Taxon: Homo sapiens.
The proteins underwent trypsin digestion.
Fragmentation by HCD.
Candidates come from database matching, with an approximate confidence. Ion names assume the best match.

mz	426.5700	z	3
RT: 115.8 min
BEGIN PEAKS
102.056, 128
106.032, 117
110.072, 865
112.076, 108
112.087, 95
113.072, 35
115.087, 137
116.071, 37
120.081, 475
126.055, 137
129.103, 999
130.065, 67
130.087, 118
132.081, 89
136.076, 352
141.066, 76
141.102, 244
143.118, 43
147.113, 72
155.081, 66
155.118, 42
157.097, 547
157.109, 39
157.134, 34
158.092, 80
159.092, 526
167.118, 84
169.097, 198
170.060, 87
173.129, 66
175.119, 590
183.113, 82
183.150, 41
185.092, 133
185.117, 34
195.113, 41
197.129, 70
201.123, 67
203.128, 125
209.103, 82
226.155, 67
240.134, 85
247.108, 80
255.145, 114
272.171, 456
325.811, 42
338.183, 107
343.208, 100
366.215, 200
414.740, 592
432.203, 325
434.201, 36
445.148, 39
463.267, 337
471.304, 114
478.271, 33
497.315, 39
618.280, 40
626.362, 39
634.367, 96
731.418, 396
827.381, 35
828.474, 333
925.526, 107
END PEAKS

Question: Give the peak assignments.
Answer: 112.087 = imm R-NH3, 136.076 = imm Y, 141.102 = int PA-CO, 157.097 = a2, 157.109 = y1-H2O, 158.092 = y1-NH3, 167.118 = int PP-CO, 169.097 = int PA, 175.119 = y1, 185.092 = b2, 195.113 = int PP, 255.145 = y2-NH3, 272.171 = y2, 343.208 = y3, 366.215 = y6^2, 414.740 = y7^2, 463.267 = y8^2, 471.304 = y4, 634.367 = y5, 731.418 = y6, 828.474 = y7, 925.526 = y8

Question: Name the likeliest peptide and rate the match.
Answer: SPPAPPPYKAPR
How sure: 0.99